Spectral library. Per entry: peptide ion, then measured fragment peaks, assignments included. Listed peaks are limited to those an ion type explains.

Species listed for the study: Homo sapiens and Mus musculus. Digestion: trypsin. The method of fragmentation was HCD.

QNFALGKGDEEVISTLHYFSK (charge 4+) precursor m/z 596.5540
110.071; 41 "immonium H"
120.081; 100 "immonium F"
129.102; 78 "y_1-H2O"
136.076; 42 "immonium Y"
147.113; 22 "y_1"
201.123; 23 "int(IS)"
226.082; 14 "b_2-NH3"
234.145; 14 "y_2"
243.108; 15 "b_2"
373.150; 30 "b_3-NH3"
444.183; 25 "b_4-NH3"
491.751; 26 "y_8²⁺"
544.278; 18 "y_4"
548.299; 18 "y_9²⁺"
556.283; 21 "b_5-H2O"
592.303; 38 "precursor-NH3⁴⁺"
592.555; 13 "precursor-NH3⁴⁺ iso1"
603.974; 17 "y_16³⁺"
635.809; 16 "b_12-H2O²⁺"
641.670; 20 "y_17³⁺"
665.345; 15 "y_18³⁺"
681.335; 35 "y_5"
794.415; 26 "y_6"
812.895; 15 "y_14²⁺"
813.399; 19 "y_14²⁺ iso1"
895.468; 18 "y_7"
982.492; 76 "y_8"
1095.583; 24 "y_9"
Chance of being right: 0.99